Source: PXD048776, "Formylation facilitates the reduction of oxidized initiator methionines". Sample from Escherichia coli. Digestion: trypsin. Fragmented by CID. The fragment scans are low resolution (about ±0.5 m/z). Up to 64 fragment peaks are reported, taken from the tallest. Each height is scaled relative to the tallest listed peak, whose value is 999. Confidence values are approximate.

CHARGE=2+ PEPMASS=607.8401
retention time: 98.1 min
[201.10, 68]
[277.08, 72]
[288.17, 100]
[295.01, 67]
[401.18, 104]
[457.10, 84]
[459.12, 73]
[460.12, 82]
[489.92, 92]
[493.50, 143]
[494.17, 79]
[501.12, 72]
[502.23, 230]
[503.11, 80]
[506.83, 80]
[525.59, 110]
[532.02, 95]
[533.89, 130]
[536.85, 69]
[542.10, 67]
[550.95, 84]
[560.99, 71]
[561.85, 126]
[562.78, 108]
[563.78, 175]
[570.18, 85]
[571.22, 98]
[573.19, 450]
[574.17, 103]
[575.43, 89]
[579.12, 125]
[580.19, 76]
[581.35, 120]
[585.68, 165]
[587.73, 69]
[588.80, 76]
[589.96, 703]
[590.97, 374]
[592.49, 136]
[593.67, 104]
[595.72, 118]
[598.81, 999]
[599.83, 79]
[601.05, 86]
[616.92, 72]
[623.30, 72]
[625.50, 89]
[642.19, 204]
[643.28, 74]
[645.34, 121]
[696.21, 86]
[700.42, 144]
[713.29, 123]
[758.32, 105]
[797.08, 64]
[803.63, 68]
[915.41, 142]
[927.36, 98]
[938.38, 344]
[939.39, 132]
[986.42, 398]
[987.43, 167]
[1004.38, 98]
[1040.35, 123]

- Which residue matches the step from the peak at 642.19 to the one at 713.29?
  The gap comes to 71.10. The residue that fits is alanine (A), residue mass 71.04.

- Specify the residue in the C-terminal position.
  Arginine, R.

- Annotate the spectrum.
  - a2+, 201.10
- y2+, 288.17
- y3+, 401.18
- y9++, 494.17
- a5+, 501.12
- y4+, 502.23
- y4+ isotope, 503.11
- y5+, 573.19
- y5+ isotope, 574.17
- precursor-H2O++, 598.81
- b6+, 642.19
- b6+ isotope, 643.28
- b7-NH3+, 696.21
- b7+, 713.29
- y8+, 915.41
- b9+, 927.36
- y9+, 986.42
- y9+ isotope, 987.43
- b10+, 1040.35

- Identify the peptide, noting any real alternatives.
  DIADNIATILR
Certainty: very strong, 99%
Not ruled out: none in contention